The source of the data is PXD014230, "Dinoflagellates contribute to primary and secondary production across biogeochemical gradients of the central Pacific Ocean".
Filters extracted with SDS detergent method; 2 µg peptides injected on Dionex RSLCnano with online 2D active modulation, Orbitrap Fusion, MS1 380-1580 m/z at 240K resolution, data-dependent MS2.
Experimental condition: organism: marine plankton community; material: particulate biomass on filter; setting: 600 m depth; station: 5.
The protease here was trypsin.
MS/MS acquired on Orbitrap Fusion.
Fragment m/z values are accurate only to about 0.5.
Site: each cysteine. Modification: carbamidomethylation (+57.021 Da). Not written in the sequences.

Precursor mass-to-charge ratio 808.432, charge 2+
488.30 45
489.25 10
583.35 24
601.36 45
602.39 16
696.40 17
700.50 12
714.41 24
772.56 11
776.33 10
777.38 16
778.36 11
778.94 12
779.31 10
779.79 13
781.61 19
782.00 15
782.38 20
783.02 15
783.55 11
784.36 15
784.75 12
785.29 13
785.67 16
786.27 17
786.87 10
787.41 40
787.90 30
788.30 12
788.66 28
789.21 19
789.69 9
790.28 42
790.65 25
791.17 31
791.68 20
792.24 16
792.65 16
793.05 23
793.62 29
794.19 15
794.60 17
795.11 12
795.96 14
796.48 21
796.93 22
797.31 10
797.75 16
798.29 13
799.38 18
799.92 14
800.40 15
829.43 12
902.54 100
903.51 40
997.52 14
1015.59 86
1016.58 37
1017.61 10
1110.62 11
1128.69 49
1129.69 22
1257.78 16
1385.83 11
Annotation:
  902.54 y8
  1015.59 y9
  1128.69 y10
  488.30 y4
  601.36 y5 or b6
  903.51 y8 13C
  787.41 y7
  1016.58 y9 13C
  714.41 b7
  583.35 b6-H2O or y5-H2O
  1129.69 y10 13C
  799.38 precursor-H2O 2+
  696.40 b7-H2O
  1257.78 y11
  997.52 b10-H2O
  700.50 y6
  829.43 b8
  1110.62 b11-H2O
  1385.83 y13
  489.25 y4 13C
Peptide: TEGAELIDSVLDVVR (secure)
Modifications: none
Molecular formula: C69H118N18O26
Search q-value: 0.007
Residues whose order the peaks leave open: T1-E2, G3-A4, V10-L11, D12-R15